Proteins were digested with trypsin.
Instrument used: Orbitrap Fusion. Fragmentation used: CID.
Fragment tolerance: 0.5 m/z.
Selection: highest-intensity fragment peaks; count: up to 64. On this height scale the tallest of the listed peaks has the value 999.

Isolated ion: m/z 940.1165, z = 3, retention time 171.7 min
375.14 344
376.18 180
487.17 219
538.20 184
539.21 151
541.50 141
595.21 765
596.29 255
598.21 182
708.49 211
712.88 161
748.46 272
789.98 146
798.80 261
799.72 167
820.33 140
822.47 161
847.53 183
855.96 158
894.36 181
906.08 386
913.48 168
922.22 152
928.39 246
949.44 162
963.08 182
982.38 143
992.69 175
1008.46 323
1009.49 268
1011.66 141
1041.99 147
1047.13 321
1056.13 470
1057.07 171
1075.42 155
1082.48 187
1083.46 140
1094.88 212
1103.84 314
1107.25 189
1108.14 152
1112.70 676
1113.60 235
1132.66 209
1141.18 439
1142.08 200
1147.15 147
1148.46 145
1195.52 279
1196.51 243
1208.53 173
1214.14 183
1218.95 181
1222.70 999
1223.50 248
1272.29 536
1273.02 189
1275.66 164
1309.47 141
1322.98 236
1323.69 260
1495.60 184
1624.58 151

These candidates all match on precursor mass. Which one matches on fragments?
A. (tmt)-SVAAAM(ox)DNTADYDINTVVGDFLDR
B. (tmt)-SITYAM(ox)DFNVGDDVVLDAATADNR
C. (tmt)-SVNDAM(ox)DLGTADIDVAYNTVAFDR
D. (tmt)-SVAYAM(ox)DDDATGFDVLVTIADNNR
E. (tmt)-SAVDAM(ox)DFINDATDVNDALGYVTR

E fits best.

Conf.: very strong
Fragment ions: 375.14 = y3; 487.17 = b3; 538.20 = y4; 595.21 = y5; 596.29 = y5 isotope; 708.49 = y6; 748.46 = b12 2+; 789.98 = b13-H2O 2+; 798.80 = b13 2+; 820.33 = b6; 847.53 = b14-H2O 2+; 894.36 = y8; 906.08 = b15 2+; 963.08 = b16 2+; 1008.46 = y9; 1011.66 = b17-H2O 2+; 1047.13 = b18-H2O 2+; 1056.13 = b18 2+; 1082.48 = b8; 1083.46 = b8 isotope; 1103.84 = b19-H2O 2+; 1112.70 = b19 2+; 1141.18 = b20 2+; 1195.52 = b9; 1196.51 = b9 isotope; 1222.70 = y11 or b21 2+; 1272.29 = b22 2+; 1309.47 = b10; 1322.98 = b23 2+; 1323.69 = y12; 1495.60 = b12